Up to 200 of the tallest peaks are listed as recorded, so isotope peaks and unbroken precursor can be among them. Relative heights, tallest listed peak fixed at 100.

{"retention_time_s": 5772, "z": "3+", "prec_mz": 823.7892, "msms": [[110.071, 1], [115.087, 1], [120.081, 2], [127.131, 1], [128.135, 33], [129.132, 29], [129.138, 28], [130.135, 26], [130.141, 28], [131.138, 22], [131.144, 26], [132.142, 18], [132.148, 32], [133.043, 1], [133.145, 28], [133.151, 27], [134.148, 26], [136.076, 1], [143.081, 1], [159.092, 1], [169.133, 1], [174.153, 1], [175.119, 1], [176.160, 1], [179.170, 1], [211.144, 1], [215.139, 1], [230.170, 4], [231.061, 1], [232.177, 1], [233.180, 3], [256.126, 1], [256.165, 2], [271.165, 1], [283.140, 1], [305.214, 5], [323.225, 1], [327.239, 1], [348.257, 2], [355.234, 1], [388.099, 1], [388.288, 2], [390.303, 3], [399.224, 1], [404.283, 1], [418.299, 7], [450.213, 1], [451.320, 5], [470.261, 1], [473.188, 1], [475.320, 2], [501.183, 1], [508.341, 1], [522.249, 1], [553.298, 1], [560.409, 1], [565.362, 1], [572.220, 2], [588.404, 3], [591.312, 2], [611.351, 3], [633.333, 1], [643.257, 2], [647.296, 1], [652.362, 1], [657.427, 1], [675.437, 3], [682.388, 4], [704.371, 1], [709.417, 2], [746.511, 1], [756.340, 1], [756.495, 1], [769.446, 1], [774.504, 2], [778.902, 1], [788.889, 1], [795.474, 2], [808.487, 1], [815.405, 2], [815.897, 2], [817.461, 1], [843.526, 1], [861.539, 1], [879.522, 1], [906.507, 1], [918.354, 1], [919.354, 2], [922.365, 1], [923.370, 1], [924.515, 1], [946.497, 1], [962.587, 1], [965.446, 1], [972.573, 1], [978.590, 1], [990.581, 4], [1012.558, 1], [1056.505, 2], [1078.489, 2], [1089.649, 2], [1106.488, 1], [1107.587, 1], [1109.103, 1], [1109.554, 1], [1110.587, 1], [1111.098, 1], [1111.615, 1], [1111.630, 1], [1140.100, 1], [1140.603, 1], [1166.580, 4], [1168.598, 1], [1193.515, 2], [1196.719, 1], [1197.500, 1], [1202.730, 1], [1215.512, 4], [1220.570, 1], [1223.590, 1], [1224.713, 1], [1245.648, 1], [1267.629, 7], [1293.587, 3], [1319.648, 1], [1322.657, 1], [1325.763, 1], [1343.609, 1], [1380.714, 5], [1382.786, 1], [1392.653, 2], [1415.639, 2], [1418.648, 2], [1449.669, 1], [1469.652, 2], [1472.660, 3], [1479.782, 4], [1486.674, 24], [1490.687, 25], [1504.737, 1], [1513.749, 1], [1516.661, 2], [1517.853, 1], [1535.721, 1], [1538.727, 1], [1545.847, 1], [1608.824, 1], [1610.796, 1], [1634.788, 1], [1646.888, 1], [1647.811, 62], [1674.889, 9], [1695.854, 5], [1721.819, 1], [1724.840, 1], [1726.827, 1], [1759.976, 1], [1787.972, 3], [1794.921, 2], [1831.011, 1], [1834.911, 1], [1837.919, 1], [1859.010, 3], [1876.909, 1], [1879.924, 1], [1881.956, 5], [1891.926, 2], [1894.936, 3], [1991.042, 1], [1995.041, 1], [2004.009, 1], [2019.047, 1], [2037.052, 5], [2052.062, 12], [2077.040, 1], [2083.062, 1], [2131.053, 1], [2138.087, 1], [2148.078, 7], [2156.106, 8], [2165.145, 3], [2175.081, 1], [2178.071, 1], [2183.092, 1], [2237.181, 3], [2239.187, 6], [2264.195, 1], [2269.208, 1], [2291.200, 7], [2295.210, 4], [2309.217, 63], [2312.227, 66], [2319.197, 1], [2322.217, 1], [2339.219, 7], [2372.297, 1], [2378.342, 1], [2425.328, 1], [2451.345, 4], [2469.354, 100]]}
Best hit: (tmtpro)-IGLSVSEVITGYEIAC(cam)K(tmtpro), carrying a sodium ion in place of a proton (+21.982 Da) at an undetermined site (probable)
Species: Rattus norvegicus
Neutral mass: 2468.346 Da
Identified fragments: 127.131 reporter ion, 128.135 reporter ion, 129.132 reporter ion, 129.138 reporter ion, 130.135 reporter ion, 130.141 reporter ion, 131.138 reporter ion, 131.144 reporter ion, 132.142 reporter ion, 132.148 reporter ion, 133.043 C(cam) immonium, 133.145 reporter ion, 133.151 reporter ion, 134.148 reporter ion, 136.076 Y immonium, 305.214 cleaved tag, 390.303 a1, 418.299 b1, 451.320 y1, 475.320 b2, 560.409 a3, 588.404 b3, 611.351 y2, 657.427 b4-H2O, 675.437 b4, 682.388 y3, 746.511 a5, 756.495 b5-H2O, 774.504 b5, 795.474 y4, 843.526 b6-H2O, 861.539 b6, 946.497 y5, 962.587 a7, 972.573 b7-H2O, 990.581 b7, 1089.649 b8, 1109.554 y6, 1166.580 y7, 1202.730 b9, 1267.629 y8, 1380.714 y9, 1479.782 y10, 1608.824 y11, 1646.888 a13, 1674.889 b13, 1695.854 y12, 1759.976 a14, 1787.972 b14, 1794.921 y13, 1831.011 a15, 1859.010 b15, 1881.956 y14, 1991.042 a16, 1995.041 y15, 2019.047 b16, 2052.062 y16, 2469.354 parent

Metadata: This sample is of Rattus norvegicus origin. Sample conditions: material: hippocampus; time: aged (70 weeks old at start); tmt mix: ethanol gavage and water gavage rats; fraction: 10. Proteins were subjected to digestion with trypsin. What were the spectra measured on? Q Exactive HF.